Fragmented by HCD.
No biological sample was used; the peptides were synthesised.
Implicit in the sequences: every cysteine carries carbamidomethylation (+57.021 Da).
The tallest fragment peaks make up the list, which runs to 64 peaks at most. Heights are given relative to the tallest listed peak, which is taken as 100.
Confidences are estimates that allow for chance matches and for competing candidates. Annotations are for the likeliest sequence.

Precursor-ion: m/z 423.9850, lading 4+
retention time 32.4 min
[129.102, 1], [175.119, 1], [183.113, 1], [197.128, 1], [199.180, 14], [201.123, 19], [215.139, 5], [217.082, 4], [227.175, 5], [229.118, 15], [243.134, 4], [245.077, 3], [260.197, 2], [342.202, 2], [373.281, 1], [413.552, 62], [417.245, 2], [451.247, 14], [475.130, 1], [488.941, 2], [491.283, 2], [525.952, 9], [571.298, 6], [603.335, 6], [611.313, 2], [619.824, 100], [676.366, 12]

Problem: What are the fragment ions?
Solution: y1 (175.119); y3 (417.245); y8^2 (491.283); y9^2 (571.298); y10^2 (619.824); y10^3 (413.552); y11^2 (676.366); y11^3 (451.247); y12^3 (488.941); b2 (229.118); b3 (342.202); y10-NH3^2 (611.313); a2 (201.123); int. IL-CO (199.180); int. EI-CO (215.139); int. IL (227.175); int. EI (243.134)

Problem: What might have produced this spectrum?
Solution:
#1 VEILPCSRIAHLER (prob. 0.99)

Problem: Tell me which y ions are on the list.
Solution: y1, y3, y8, y9, y10, y11 and y12.

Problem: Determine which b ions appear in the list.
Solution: b2 and b3.

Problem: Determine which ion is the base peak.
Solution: Ion y10^2 is the peak at m/z 619.824: the last 10 residues (PCSRIAHLER), charge 2+.

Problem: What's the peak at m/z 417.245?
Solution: m/z 417.245 is identified as y3, representing the last 3 residues (LER), charge 1+.